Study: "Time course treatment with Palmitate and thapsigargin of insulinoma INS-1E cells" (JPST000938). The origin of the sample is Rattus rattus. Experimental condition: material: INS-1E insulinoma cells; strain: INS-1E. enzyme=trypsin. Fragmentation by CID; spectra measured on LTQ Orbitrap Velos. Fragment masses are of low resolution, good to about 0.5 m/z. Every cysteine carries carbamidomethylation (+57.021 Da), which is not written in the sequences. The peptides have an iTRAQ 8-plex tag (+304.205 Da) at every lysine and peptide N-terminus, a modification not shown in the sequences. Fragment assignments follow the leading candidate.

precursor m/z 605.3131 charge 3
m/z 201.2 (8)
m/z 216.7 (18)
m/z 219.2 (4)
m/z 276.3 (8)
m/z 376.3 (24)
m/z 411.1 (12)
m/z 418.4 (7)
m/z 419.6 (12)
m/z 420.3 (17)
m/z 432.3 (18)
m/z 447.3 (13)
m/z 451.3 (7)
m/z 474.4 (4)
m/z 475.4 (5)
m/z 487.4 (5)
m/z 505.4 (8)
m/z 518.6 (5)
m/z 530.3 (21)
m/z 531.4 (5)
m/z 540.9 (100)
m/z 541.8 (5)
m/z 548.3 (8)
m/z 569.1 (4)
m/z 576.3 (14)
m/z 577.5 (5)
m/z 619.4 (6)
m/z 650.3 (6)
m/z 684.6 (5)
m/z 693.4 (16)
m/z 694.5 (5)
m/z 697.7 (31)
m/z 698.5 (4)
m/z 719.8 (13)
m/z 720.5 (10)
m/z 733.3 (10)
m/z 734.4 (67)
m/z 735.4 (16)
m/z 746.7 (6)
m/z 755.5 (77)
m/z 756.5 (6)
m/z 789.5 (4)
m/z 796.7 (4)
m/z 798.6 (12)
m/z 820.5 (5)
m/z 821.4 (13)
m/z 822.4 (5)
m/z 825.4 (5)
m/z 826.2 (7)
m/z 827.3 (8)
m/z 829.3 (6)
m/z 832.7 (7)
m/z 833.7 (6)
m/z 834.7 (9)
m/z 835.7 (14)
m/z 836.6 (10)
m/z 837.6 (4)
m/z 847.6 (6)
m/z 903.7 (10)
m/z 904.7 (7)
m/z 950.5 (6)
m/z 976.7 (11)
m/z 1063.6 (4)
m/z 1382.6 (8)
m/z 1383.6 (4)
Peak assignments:
y3^2+	216.7
y2	276.3
b1	376.3
y6^2+	419.6
y3	432.3
b2	447.3
y7-H2O^2+	475.4
y4-NH3 or b3-H2O	530.3
y8^2+	540.9
b3	548.3
b4	619.4
y11^2+	684.6
y5-NH3	693.4
y5-NH3 M+1	694.5
y12^2+	719.8
b5	734.4
b5 M+1	735.4
y6-NH3	821.4
y6-NH3 M+1	822.4
b6	847.6
y7-NH3	950.5
b7	976.7
b10	1382.6
b10 M+1	1383.6
What it could be:
1) AATADLEQYDRTR [high]
Modifications: only the fixed ones; Formula: C69[13C]7H124N23[15N]O27; Monoisotopic mass: 1812.9273 Da; Precursor error: -5.4 ppm; Bond coverage: 9 of 12; Order taken from the database: Q8-D10, T12-R13